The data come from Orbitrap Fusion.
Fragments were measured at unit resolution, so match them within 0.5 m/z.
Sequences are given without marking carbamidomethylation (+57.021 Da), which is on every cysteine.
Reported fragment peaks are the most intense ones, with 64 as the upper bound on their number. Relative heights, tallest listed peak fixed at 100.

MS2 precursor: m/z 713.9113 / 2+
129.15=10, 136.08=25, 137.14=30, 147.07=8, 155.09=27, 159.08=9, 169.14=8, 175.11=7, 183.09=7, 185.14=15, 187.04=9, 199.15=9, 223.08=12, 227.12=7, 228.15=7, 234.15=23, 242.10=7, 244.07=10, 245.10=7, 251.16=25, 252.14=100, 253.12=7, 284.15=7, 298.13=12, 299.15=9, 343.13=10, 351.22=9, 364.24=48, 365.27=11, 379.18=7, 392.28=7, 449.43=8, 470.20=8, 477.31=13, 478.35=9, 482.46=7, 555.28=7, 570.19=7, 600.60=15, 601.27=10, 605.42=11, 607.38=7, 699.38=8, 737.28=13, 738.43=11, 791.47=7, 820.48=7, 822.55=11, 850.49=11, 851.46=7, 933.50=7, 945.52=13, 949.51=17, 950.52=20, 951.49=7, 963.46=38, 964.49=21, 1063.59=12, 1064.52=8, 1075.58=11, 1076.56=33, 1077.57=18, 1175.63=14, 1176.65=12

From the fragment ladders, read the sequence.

The precursor ion at m/z 713.9113 carries charge 2+, so its neutral mass is 1425.808 Da.

From the C-terminus, the y series, with water plus one proton (19.018) as its origin:
y? 155.09: +136.07 = a gap, left open
y? 252.14: +97.05 = P
y? 351.22: +99.08 = V
y? 822.55: +471.33 = a gap, left open
y? 950.52: +127.97 = K/Q
y? 1063.59: +113.07 = L/I
What remains between the final y ion and the whole peptide (MH+)? 363.23 = a gap, left open

Stepping through the b ions from the N-terminus, beginning from a proton (1.007):
b2 227.12: +226.11 = tentatively E + P, or L/I + L/I, order unknown
b3 364.24: +137.12 = H
b4 477.31: +113.07 = L/I
b5 605.42: +128.11 = K/Q
b? 791.47: +186.05 = tentatively W, or A + D, or E + G, or S + V, order unknown
b? 963.46: +171.99 = tentatively A + T, or D + G, order unknown
b? 1076.56: +113.10 = L/I
b? 1175.63: +99.07 = V
Delta mass, final b ion to full peptide (MH+ minus water): 233.17 = a gap, left open

These singly charged ions give only part of the sequence: <226.11>HL(K/Q)<186.05><171.99>LVP<136.07>. L is written for L/I.

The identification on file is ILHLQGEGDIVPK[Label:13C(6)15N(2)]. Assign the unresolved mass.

- IL: calculated 226.168, observed 226.11
- GE: calculated 186.064, observed 186.05
- GD: calculated 172.048, observed 171.99
- K[Label:13C(6)15N(2)]: calculated 136.109, observed 136.07
The whole peptide comes to 1425.807 Da, against 1425.808 measured.

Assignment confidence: 99%
Fragment matches: 252.14 y2, 364.24 b3, 963.46 b9, 1076.56 b10, 137.14 y1-H2O, 155.09 y1, 234.15 y2-H2O, 964.49 b9 isotope, 950.52 y9, 1077.57 b10 isotope, 1175.63 b11, 945.52 b9-H2O, 477.31 b4, 1176.65 b11 isotope, 1063.59 y10, 605.42 b5, 822.55 y8, 365.27 b3 isotope, 601.27 y11 2+, 351.22 y3, 199.15 a2, 1064.52 y10 isotope, 820.48 a8, 791.47 b7, 933.50 y9-NH3, 951.49 y9 isotope, 227.12 b2